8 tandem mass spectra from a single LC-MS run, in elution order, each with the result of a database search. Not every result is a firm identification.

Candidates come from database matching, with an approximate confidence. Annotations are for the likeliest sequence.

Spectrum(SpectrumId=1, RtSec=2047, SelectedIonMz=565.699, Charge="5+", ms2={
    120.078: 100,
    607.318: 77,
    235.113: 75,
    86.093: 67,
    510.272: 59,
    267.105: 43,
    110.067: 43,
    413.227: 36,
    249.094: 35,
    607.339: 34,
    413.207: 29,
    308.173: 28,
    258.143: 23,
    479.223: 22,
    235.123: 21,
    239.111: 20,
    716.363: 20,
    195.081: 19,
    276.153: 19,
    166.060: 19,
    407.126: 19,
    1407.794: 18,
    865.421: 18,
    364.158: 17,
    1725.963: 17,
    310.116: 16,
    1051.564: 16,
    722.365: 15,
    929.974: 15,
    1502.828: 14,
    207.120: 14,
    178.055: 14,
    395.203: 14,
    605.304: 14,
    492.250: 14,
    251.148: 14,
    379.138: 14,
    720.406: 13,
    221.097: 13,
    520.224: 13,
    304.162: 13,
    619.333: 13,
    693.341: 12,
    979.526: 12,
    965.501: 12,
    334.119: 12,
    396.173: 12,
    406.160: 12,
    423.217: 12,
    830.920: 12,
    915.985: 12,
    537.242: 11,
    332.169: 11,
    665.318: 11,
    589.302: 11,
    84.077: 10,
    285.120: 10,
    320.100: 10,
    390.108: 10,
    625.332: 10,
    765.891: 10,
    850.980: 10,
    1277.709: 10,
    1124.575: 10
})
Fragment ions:
* 276.15 = y(2)
* 413.21 = y(3)
* 510.27 = y(4)
* 607.32 = y(5)
* 304.16 = y(5) 2+
* 720.41 = y(6)
* 625.33 = y(16) 3+
* 537.24 = b(5)
* 492.25 = b(13) 3+
* 830.92 = b(15) 2+
* 929.97 = b(17) 2+
* 979.53 = b(18) 2+
* 258.14 = y(2)-H2O
* 395.20 = y(3)-H2O
* 396.17 = y(3)-NH3
* 589.30 = y(5)-H2O
* 850.98 = y(15)-NH3 2+
* 406.16 = b(4)-H2O
* 407.13 = b(4)-NH3
* 520.22 = b(5)-NH3
* 308.17 = GHL internal
* 310.12 = N[+0.9840]GH internal
* 332.17 = PPH internal
* 364.16 = PHE internal
* 86.09 = immonium L/I
First choice: NN[+0.9840]GHLIEGDRPNRGEVVVFIPPHEK (80%) / N[+0.9840]NGHLIEGDRPNRGEVVVFIPPHEK (5%)
The site of the modification is ambiguous.

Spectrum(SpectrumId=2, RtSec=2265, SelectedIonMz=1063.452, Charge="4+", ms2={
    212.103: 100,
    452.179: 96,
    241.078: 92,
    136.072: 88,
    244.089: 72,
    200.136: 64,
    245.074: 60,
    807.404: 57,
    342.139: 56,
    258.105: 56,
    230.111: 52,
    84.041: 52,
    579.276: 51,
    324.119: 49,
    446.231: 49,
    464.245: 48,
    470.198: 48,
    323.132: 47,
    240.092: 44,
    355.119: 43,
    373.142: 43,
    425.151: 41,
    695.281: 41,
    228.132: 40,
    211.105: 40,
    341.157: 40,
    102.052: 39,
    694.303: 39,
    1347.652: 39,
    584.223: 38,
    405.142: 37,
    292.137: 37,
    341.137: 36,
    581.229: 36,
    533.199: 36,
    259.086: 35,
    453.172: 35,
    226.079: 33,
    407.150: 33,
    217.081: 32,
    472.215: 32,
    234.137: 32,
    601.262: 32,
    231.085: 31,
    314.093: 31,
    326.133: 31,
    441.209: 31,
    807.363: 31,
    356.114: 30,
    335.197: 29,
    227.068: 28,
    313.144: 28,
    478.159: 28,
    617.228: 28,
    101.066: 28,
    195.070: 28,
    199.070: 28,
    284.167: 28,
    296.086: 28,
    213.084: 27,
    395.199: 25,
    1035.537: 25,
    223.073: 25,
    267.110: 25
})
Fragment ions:
* 335.20 = y(3)
* 464.25 = y(4)
* 579.28 = y(5)
* 694.30 = y(6)
* 807.36 = y(7)
* 1035.54 = y(9)
* 228.13 = b(2)
* 472.22 = b(4)
* 601.26 = b(5)
* 446.23 = y(4)-H2O
* 395.20 = y(7)-H2O 2+
* 1347.65 = y(12)-CH4SO
* 211.11 = b(2)-NH3
* 326.13 = b(3)-NH3
* 584.22 = b(5)-NH3
* 200.14 = a(2)
* 373.14 = NEE internal
First choice: NLDEETQELNEEDDQENNEYQEETQM[+15.9949]DLIDDETSK via the M+2 peak (45%) / NLDEETQELN[+0.9840]EEDDQENNEYQEETQM[+15.9949]DLIDDETSK via the M+1 peak (10%) / NLDEETQELNEEDDQENN[+0.9840]EYQEETQM[+15.9949]DLIDDETSK via the M+1 peak (10%) / NLDEETQELNEEDDQEN[+0.9840]NEYQEETQM[+15.9949]DLIDDETSK via the M+1 peak (10%)
Either deamidation, or the instrument picked a heavier isotope.

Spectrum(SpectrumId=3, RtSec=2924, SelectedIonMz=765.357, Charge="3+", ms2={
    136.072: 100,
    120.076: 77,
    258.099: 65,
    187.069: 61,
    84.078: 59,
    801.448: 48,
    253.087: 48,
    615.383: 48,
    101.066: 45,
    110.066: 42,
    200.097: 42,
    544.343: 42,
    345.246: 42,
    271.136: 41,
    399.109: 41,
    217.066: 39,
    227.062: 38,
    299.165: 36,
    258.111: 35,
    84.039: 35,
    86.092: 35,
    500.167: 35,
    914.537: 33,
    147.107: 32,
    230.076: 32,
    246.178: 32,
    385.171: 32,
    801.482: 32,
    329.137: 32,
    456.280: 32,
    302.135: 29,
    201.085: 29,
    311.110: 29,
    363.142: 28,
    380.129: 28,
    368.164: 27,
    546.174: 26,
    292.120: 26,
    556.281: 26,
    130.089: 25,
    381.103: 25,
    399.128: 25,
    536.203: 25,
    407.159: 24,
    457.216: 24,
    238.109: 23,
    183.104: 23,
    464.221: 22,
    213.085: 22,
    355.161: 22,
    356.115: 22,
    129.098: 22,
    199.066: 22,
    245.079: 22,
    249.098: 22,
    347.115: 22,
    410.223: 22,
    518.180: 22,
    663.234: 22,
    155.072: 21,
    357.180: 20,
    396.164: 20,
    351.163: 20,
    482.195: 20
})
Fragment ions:
* 246.18 = y(2)
* 345.25 = y(3)
* 544.34 = y(5)
* 615.38 = y(6)
* 801.45 = y(8)
* 914.54 = y(9)
* 245.08 = b(2)
* 130.09 = y(1)-NH3
* 456.28 = y(4)-NH3
* 227.06 = b(2)-H2O
* 399.11 = b(4)-H2O
* 546.17 = b(5)-H2O
* 258.11 = GEA internal
* 271.14 = AAQ internal
* 368.16 = GFY internal
* 84.08 = immonium K-NH3
First choice: EDDGFYM[+15.9949]SAGYQIGEAAQVVK (90%)

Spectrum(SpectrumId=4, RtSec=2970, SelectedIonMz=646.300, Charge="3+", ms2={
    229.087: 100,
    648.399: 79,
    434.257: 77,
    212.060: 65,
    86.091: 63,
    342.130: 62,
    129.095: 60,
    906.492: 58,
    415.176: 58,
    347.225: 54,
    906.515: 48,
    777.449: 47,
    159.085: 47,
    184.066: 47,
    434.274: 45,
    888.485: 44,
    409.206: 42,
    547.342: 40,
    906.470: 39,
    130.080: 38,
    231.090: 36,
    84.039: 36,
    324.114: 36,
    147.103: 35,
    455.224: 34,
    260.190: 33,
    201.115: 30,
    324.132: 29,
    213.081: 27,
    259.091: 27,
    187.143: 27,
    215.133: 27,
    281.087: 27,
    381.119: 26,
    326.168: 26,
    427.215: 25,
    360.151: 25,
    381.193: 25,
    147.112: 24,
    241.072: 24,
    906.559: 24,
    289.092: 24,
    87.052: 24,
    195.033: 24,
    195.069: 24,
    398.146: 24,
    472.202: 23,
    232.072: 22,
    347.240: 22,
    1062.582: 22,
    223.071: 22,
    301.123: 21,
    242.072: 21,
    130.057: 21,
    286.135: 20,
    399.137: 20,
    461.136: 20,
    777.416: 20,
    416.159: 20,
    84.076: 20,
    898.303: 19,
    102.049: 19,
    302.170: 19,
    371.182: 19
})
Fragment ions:
* 147.11 = y(1)
* 260.19 = y(2)
* 347.23 = y(3)
* 434.26 = y(4)
* 547.34 = y(5)
* 648.40 = y(6)
* 777.45 = y(7)
* 906.47 = y(8)
* 1062.58 = y(10)
* 229.09 = b(2)
* 415.18 = b(3)
* 472.20 = b(4)
* 888.49 = y(8)-H2O
* 212.06 = b(2)-NH3
* 398.15 = b(3)-NH3
* 87.05 = a(1)
* 286.14 = GVE internal
* 289.09 = GC[+57.0215]A internal
* 302.17 = TLS internal
* 416.16 = WGN[+0.9840]G internal
First choice: NNWGN[+0.9840]GC[+57.0215]AGVEETLSSLK (80%) / NNWGNGC[+57.0215]AGVEETLSSLK via the M+1 peak (10%)
Either deamidation, or the instrument picked a heavier isotope.

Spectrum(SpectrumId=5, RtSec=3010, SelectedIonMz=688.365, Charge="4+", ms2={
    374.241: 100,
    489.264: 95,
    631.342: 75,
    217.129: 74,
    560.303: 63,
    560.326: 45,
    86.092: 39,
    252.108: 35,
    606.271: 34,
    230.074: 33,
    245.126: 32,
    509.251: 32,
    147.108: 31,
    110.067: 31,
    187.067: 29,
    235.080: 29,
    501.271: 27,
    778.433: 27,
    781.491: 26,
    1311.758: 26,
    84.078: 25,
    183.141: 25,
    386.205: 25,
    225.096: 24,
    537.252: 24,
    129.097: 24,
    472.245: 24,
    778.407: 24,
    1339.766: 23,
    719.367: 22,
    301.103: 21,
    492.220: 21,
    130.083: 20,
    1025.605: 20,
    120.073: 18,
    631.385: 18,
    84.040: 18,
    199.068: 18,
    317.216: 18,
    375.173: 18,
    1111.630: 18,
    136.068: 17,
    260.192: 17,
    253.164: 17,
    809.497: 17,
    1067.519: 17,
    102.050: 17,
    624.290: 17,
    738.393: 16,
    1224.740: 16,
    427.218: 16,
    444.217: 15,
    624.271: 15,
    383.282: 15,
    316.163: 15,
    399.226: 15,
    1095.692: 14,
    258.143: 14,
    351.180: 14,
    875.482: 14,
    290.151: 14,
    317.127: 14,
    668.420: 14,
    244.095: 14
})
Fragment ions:
* 147.11 = y(1)
* 260.19 = y(2)
* 317.22 = y(3)
* 374.24 = y(4)
* 489.26 = y(5)
* 245.13 = y(5) 2+
* 560.30 = y(6)
* 631.34 = y(7)
* 316.16 = y(7) 2+
* 778.41 = y(8)
* 875.48 = y(9)
* 187.07 = b(2)
* 130.08 = y(1)-NH3
* 472.25 = y(5)-NH3
* 537.25 = y(11)-H2O 2+
* 230.07 = N[+0.9840]GG internal
* 244.10 = AN[+0.9840]G internal
* 290.15 = FAA internal
* 84.08 = immonium K-NH3
First choice: DAINHSLNTDILRPVSEPFAAN[+0.9840]GGLK (90%)

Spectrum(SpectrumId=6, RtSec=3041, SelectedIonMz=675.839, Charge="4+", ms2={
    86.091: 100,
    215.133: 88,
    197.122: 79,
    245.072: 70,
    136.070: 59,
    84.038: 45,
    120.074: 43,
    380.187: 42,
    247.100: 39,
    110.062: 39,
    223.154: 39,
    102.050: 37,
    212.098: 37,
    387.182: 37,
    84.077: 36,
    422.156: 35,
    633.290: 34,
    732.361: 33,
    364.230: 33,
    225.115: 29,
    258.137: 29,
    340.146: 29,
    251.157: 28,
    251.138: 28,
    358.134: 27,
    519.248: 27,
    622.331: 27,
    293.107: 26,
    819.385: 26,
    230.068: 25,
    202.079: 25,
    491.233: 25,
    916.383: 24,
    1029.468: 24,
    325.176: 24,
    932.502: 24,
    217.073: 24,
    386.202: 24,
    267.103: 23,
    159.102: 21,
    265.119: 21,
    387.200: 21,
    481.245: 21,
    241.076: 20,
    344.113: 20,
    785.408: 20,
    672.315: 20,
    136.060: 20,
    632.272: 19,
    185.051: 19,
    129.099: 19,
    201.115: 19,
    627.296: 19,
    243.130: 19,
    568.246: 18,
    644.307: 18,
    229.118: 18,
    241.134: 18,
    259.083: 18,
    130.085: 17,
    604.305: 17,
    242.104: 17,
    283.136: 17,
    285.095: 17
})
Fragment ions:
* 519.25 = y(4)
* 633.29 = y(5)
* 732.36 = y(6)
* 819.39 = y(7)
* 932.50 = y(8)
* 243.13 = b(2)
* 130.09 = y(1)-NH3
* 258.14 = y(2)-H2O
* 386.20 = y(3)-H2O
* 387.18 = y(3)-NH3
* 225.12 = b(2)-H2O
* 340.15 = b(3)-H2O
* 632.27 = b(5)-H2O
* 627.30 = b(10)-H2O 2+
* 215.13 = a(2)
* 358.13 = NDQ internal
* 422.16 = EYE internal
First choice: ELDEYEELHLPNATLISVNDQEK via the M+1 peak (70%) / ELDEYEELHLPN[+0.9840]ATLISVNDQEK (20%)
Either deamidation, or the instrument picked a heavier isotope.

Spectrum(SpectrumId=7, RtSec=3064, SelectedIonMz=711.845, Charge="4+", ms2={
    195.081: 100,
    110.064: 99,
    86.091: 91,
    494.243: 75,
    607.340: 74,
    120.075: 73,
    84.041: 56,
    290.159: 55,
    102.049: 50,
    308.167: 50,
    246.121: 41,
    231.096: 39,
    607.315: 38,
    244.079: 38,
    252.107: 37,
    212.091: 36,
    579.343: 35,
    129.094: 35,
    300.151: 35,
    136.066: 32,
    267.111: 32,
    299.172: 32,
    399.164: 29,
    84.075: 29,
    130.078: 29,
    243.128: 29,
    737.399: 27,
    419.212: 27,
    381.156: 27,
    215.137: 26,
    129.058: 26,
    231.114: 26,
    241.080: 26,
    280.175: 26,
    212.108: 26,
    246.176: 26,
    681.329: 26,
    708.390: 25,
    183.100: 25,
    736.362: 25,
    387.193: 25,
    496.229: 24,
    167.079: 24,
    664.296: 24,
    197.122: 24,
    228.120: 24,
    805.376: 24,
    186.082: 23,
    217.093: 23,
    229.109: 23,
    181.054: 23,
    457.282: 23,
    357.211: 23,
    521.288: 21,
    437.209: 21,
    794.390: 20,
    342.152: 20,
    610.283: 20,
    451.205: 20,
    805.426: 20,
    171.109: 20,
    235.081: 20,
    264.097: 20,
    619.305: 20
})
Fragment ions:
* 246.18 = y(2)
* 521.29 = y(4)
* 195.08 = b(2)
* 308.17 = b(3)
* 437.21 = b(4)
* 494.24 = b(5)
* 607.32 = b(6)
* 736.36 = b(7)
* 357.21 = y(3)-NH3
* 290.16 = b(3)-H2O
* 419.21 = b(4)-H2O
* 496.23 = b(9)-H2O 2+
* 280.18 = a(3)
* 299.17 = NAI internal
* 300.15 = GIE internal
* 84.04 = immonium E-H2O
First choice: HGIEGIEC[+57.0215]LEEFDPNFHNAIM[+15.9949]QVK via the M+1 peak (65%) / HGIEGIEC[+57.0215]LEEFDPNFHN[+0.9840]AIM[+15.9949]QVK (5%) / HGIEGIEC[+57.0215]LEEFDPN[+0.9840]FHNAIM[+15.9949]QVK (5%)
Either deamidation, or the instrument picked a heavier isotope.

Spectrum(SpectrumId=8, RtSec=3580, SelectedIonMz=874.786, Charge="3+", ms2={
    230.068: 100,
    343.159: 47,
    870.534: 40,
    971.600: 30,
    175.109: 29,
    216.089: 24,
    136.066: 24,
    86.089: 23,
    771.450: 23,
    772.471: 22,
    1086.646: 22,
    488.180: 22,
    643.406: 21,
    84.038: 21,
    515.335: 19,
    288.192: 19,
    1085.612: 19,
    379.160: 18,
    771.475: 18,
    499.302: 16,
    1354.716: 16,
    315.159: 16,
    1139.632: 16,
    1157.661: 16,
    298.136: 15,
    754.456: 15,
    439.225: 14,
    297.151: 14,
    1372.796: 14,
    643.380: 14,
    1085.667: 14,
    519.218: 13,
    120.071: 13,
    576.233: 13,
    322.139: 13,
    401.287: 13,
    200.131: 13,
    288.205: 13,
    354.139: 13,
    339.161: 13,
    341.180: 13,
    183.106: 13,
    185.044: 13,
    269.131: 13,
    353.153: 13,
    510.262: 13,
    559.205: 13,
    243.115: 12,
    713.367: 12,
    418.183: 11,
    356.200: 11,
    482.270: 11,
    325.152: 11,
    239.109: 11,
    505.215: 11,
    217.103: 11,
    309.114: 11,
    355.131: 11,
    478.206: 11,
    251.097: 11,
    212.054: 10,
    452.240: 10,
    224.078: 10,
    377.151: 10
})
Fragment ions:
* 288.21 = y(2)
* 401.29 = y(3)
* 515.34 = y(4)
* 643.38 = y(5)
* 771.45 = y(6)
* 870.53 = y(7)
* 971.60 = y(8)
* 1085.61 = y(9)
* 230.07 = b(2)
* 343.16 = b(3)
* 1139.63 = y(10)-NH3
* 1354.72 = y(12)-NH3
* 325.15 = b(3)-H2O
* 439.23 = b(4)-NH3
* 510.26 = b(5)-NH3
* 315.16 = a(3)
* 322.14 = SYA internal
* 356.20 = VQQ internal
* 379.16 = GSYA internal
* 418.18 = AMSQ internal
First choice: NN[+0.9840]ILAQSGSYAMSQANTVQQNILR (65%) / N[+0.9840]NILAQSGSYAMSQANTVQQNILR (20%)
The site of the modification is ambiguous.

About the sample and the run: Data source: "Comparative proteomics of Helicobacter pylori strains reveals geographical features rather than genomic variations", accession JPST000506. Recorded for this sample: organism: Helicobacter pylori. Proteins were digested with trypsin.